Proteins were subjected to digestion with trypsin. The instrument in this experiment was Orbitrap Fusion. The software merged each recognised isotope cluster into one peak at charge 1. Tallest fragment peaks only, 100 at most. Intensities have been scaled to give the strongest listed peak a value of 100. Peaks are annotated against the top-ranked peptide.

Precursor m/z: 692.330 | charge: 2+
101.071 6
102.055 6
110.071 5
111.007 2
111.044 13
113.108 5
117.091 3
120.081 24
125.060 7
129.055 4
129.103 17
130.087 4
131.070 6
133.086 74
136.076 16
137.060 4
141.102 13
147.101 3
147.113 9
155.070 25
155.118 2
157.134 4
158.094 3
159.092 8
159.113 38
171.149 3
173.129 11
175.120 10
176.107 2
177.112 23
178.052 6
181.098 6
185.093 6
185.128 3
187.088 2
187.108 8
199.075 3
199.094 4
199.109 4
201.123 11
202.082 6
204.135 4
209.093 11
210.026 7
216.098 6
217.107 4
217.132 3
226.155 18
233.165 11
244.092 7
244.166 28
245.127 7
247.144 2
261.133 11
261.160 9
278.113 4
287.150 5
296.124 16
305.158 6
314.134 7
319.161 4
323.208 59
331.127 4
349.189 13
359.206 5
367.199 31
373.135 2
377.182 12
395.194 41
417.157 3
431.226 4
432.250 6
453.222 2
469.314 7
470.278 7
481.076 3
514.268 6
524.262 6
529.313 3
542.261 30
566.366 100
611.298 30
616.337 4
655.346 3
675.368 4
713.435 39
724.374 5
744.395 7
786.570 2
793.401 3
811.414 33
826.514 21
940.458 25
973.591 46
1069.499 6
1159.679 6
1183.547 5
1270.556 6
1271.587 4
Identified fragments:
| m/z | ion |
|---|---|
| 175.120 | y1 |
| 453.222 | y3 |
| 524.262 | y4 |
| 611.298 | y5 |
| 724.374 | y6 |
| 811.414 | y7 |
| 940.458 | y8 |
| 1069.499 | y9 |
| 1183.547 | y10 |
| 1270.556 | y11 |
| 201.123 | b2 |
| 158.094 | y1-17 |
| 305.158 | y2-17 |
| 793.401 | y7-18 |
| 173.129 | a2 |
| 102.055 | imm. E |
| 120.081 | imm. F |
Best candidate: ISNEESISAMFR (high)
Mods: none | Formula: C58H94N16O21S | Calculated monoisotopic mass: 1382.6500 Da | Cleavages seen: 10 of 11 | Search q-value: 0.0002 | Observed mass: 1382.645 Da